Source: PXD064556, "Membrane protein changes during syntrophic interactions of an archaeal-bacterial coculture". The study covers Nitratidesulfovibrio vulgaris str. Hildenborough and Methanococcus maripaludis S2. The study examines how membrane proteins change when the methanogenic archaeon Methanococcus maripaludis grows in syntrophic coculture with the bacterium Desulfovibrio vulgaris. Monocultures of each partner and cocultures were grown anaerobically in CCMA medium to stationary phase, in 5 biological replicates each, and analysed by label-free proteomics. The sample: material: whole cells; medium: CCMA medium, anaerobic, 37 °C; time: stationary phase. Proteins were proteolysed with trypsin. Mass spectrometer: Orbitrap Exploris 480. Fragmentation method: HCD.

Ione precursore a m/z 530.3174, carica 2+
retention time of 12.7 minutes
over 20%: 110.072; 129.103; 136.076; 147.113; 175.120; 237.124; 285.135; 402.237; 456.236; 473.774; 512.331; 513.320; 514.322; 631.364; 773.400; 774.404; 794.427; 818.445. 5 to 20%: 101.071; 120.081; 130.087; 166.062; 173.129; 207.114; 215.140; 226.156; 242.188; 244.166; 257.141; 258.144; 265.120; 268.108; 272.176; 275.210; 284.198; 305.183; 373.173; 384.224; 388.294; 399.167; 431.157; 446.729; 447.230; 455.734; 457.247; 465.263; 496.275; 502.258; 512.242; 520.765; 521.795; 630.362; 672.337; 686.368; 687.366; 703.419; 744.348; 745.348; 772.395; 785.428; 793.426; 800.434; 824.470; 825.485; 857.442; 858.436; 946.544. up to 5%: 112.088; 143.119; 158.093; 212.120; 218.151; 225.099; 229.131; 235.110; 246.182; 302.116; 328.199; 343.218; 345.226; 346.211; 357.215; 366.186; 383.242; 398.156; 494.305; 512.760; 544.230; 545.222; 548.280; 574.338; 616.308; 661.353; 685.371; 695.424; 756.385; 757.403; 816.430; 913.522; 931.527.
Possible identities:
* LKDWELKK, probable
Share of listed intensity explained: 22%; Backbone bonds with an ion: 6 of 7; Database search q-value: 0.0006; From protein: Orotidine 5'-phosphate decarboxylase (MMP1270, Q6LXS8)
Peak labels:
- 147.113: y1 +K
- 275.210: y2 +K
- 388.294: y3 +L
- 703.419: y5 +WE
- 818.445: y6 +D
- 946.544: y7 +K
- 473.774: y7++
- 242.188: b2 +LK
- 357.215: b3 +D
- 672.337: b5 +WE
- 785.428: b6 +L
- 913.522: b7 +K
- 129.103: y1-H2O
- 130.087: y1-NH3
- 800.434: y6-H2O
- 465.263: y7-NH3++